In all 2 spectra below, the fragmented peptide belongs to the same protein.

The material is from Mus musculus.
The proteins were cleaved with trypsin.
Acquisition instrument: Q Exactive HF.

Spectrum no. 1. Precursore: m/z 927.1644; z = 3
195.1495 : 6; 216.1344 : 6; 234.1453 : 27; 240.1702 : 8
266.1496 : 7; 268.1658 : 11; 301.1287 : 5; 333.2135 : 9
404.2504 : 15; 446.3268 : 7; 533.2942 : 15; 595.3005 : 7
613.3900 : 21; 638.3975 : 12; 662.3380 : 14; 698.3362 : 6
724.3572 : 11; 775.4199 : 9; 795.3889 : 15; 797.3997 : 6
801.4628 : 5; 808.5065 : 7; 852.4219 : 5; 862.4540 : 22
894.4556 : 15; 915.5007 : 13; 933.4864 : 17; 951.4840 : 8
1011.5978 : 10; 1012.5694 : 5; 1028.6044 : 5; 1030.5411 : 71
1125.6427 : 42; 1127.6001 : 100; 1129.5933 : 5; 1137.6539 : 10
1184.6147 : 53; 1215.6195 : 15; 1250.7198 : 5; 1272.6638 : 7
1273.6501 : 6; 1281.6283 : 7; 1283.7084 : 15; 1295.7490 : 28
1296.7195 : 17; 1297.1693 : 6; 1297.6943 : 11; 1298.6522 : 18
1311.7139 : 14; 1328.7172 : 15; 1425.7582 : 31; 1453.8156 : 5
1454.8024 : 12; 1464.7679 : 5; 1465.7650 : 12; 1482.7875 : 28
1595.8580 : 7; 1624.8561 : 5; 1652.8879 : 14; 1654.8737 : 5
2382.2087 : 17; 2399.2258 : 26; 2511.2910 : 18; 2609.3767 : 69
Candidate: (cam)-IPIGTLRPYLNWNGPPASLEEAVSK
Conf.: 85%
Not ruled out: none found
Peak assignments:
195.1495 : 6 <?>; 216.1344 : 6 <y2-H2O+>; 234.1453 : 27 <y2+>; 240.1702 : 8 <a2+>
266.1496 : 7 <internal-PPA>; 268.1658 : 11 <b2+>; 301.1287 : 5 <internal-NW>; 333.2135 : 9 <y3+>
404.2504 : 15 <y4+>; 446.3268 : 7 <?>; 533.2942 : 15 <y5+>; 595.3005 : 7 <?>
613.3900 : 21 <?>; 638.3975 : 12 <internal-PIGTLR>; 662.3380 : 14 <y6+>; 698.3362 : 6 <?>
724.3572 : 11 <?>; 775.4199 : 9 <y7+>; 795.3889 : 15 <?>; 797.3997 : 6 <?>
801.4628 : 5 <?>; 808.5065 : 7 <b7+>; 852.4219 : 5 <?>; 862.4540 : 22 <y8+>
894.4556 : 15 <?>; 915.5007 : 13 <b16-NH3++>; 933.4864 : 17 <y9+>; 951.4840 : 8 <?>
1011.5978 : 10 <?>; 1012.5694 : 5 <?>; 1028.6044 : 5 <?>; 1030.5411 : 71 <y10+>
1125.6427 : 42 <?>; 1127.6001 : 100 <y11+>; 1129.5933 : 5 <?>; 1137.6539 : 10 <?>
1184.6147 : 53 <y12+>; 1215.6195 : 15 <b22-NH3++>; 1250.7198 : 5 <?>; 1272.6638 : 7 <?>
1273.6501 : 6 <?>; 1281.6283 : 7 <y13-NH3+>; 1283.7084 : 15 <?>; 1295.7490 : 28 <b11+>
1296.7195 : 17 <?>; 1297.1693 : 6 <?>; 1297.6943 : 11 <?>; 1298.6522 : 18 <y13+>
1311.7139 : 14 <?>; 1328.7172 : 15 <?>; 1425.7582 : 31 <?>; 1453.8156 : 5 <?>
1454.8024 : 12 <?>; 1464.7679 : 5 <?>; 1465.7650 : 12 <?>; 1482.7875 : 28 <?>
1595.8580 : 7 <b13+>; 1624.8561 : 5 <?>; 1652.8879 : 14 <b14+>; 1654.8737 : 5 <?>
2382.2087 : 17 <y22-NH3+>; 2399.2258 : 26 <y22+>; 2511.2910 : 18 <?>; 2609.3767 : 69 <y24+>

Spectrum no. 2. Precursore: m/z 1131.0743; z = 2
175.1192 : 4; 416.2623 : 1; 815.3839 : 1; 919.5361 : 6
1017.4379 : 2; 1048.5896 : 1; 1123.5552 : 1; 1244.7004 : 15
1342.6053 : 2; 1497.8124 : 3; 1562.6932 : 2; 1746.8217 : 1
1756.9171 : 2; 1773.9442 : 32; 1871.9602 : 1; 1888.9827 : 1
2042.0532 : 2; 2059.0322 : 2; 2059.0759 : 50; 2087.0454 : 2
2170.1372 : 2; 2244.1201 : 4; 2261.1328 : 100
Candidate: SN(deam)GLDC(cam)VNRPVEGYLAVAAVR
Conf.: 98%
Not ruled out: none found
Peak assignments:
175.1192 : 4 <y1+>; 416.2623 : 1 <y4+>; 815.3839 : 1 <?>; 919.5361 : 6 <y9+>
1017.4379 : 2 <b9+>; 1048.5896 : 1 <y10+>; 1123.5552 : 1 <?>; 1244.7004 : 15 <y12+>
1342.6053 : 2 <b12+>; 1497.8124 : 3 <y14-NH3+>; 1562.6932 : 2 <b14+>; 1746.8217 : 1 <b16+>
1756.9171 : 2 <y16-NH3+>; 1773.9442 : 32 <y16+>; 1871.9602 : 1 <y17-NH3+>; 1888.9827 : 1 <y17+>
2042.0532 : 2 <y19-NH3+>; 2059.0322 : 2 <?>; 2059.0759 : 50 <y19+>; 2087.0454 : 2 <?>
2170.1372 : 2 <?>; 2244.1201 : 4 <?>; 2261.1328 : 100 <prec+>

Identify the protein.
Lactotransferrin (Ltf, P08071).

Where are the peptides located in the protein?
IPIGTLRPYLNWNGPPASLEEAVSK (145-169), SNGLDCVNRPVEGYLAVAAVR (438-458).

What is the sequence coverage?
7% coverage, from 46 of 707 residues.